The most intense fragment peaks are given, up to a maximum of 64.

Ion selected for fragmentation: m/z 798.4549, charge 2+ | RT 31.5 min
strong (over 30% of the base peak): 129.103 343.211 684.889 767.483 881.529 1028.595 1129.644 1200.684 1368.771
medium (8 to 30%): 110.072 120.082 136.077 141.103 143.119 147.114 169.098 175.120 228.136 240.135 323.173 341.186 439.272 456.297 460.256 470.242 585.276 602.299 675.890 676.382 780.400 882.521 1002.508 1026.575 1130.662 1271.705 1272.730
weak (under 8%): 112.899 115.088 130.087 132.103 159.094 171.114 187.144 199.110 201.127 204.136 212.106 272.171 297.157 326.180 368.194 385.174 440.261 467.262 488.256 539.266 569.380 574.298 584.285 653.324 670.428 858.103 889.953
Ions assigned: imm F (120.082), internal PA-CO (141.103), internal PA (169.098), internal PT-CO (171.114), y1 (175.120), internal PT (199.110), internal NP (212.106), b3 (228.136), internal PAA (240.135), internal PAAT (341.186), y3 (343.211), y4-NH3 (439.272), y4 (456.297), b6 (467.262), internal PAATF (488.256), y5 (569.380), internal PAATFN (602.299), y6 (670.428), y13-H2O²⁺ (675.890), y13-NH3²⁺ (676.382), y13²⁺ (684.889), y7 (767.483), y8 (881.529), y9 (1028.595), y10 (1129.644), y11 (1200.684), y13 (1368.771)
Peptide: AGVPAATFNPTLIPAR
Match confidence: very high, 99%
Modified residues: none
Monoisotopic mass: 1594.8831 Da
Mass error: +7.6 ppm
Intensity explained: 67%
Bond coverage: 11 of 15
Source protein: Cardiolipin synthase (cls, A0A4P6HK15)
Protein positions: 191-206
Measured neutral mass: 1594.895 Da

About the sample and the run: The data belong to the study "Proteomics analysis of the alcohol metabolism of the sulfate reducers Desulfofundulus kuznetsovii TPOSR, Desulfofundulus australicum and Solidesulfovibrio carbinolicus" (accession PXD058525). The sample: material: cells; genotype: wild type; treatment: electron donor: methanol; dose: 20 mM; medium: sulfate basal medium with cobalt and vitamin B12; time: mid-exponential phase. Proteins were cut into peptides with trypsin. The measurements used Orbitrap Exploris 480 as the mass spectrometer and HCD for fragmentation.